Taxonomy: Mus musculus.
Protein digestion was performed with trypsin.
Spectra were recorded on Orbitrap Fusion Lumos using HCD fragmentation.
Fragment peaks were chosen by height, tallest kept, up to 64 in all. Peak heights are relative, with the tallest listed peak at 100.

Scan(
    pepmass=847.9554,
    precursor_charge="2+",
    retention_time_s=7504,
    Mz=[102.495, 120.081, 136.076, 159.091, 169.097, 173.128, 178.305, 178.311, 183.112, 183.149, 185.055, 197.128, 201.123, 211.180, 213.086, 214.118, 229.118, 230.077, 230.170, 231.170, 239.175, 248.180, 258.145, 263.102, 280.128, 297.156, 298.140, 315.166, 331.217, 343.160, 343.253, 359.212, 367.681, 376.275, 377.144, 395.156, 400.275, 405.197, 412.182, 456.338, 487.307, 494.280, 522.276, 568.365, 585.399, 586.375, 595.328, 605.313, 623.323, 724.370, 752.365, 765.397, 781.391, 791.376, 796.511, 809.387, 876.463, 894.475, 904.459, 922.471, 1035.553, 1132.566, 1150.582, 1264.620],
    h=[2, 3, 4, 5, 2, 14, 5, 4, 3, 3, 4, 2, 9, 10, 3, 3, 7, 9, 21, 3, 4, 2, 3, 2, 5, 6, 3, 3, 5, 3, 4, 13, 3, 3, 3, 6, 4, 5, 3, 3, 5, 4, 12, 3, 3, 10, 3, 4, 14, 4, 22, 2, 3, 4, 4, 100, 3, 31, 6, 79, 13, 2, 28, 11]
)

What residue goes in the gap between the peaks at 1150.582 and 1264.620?
For a gap of 114.038, the match is asparagine (N), with residue mass 114.043.

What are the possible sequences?
(tmt)-EYTEGLLDNVTVL, probability 0.99

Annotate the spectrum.
* 136.076 = immonium Y
* 173.128 = VT-CO internal
* 183.112 = VT-H2O internal
* 201.123 = VT internal
* 214.118 = NV internal
* 229.118 = LD internal
* 230.077 = DN internal
* 230.170 = intact tag
* 231.170 = y2
* 297.156 = NVT-H2O internal
* 315.166 = NVT internal
* 331.217 = a1
* 343.160 = LDN internal
* 359.212 = b1
* 494.280 = a2
* 522.276 = b2
* 595.328 = a3
* 605.313 = b3-H2O
* 623.323 = b3
* 724.370 = a4
* 752.365 = b4
* 781.391 = a5
* 791.376 = b5-H2O
* 809.387 = b5
* 894.475 = a6
* 904.459 = b6-H2O
* 922.471 = b6
* 1035.553 = b7
* 1132.566 = b8-H2O
* 1150.582 = b8
* 1264.620 = b9

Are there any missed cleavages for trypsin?
Zero.

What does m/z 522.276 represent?
That peak, m/z 522.276, is b2: the first 2 residues (EY), charge 1+.